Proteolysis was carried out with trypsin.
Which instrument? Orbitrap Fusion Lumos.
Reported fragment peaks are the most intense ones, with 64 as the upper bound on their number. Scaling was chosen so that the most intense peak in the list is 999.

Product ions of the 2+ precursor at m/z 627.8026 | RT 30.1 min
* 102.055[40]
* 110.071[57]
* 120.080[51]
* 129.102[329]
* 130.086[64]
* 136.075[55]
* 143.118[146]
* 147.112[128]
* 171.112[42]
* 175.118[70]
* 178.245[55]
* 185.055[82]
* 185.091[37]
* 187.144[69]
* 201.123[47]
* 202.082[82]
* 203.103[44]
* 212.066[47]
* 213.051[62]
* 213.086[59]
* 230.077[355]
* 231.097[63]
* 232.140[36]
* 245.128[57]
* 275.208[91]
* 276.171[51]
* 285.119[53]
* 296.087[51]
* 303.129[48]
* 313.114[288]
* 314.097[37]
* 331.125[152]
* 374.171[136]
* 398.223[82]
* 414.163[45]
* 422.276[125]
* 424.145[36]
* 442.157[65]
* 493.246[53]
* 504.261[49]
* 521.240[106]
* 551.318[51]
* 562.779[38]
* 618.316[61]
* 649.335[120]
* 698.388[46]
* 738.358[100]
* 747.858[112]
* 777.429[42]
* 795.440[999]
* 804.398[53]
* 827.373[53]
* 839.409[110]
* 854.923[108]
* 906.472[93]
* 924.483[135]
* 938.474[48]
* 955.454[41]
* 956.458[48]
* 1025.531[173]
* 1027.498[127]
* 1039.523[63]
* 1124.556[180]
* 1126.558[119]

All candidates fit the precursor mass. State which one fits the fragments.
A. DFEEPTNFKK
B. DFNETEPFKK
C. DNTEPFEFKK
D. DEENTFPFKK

The answer is C.

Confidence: 0.99
Ion assignments: 795.44 [y6], 230.08 [b2], 129.10 [y1-H2O], 313.11 [b3-H2O], 1025.53 [y8], 331.13 [b3], 374.17 [EPF internal], 924.48 [y7], 147.11 [y1], 422.28 [y3], 649.34 [PFEFK internal], 521.24 [PFEF internal], 906.47 [y7-H2O], 275.21 [y2], 398.22 [y6++], 202.08 [a2], 442.16 [b4-H2O], 130.09 [y1-NH3], 231.10 [TE internal], 213.05 [b2-NH3], 213.09 [TE-H2O internal], 245.13 [PF internal], 120.08 [imm F], 551.32 [y4], 276.17 [FK internal], 504.26 [y8-H2O++], 303.13 [a3], 212.07 [b2-H2O], 698.39 [y5], 203.10 [TE-CO internal], 777.43 [y6-H2O], 102.06 [imm E], 314.10 [b3-NH3]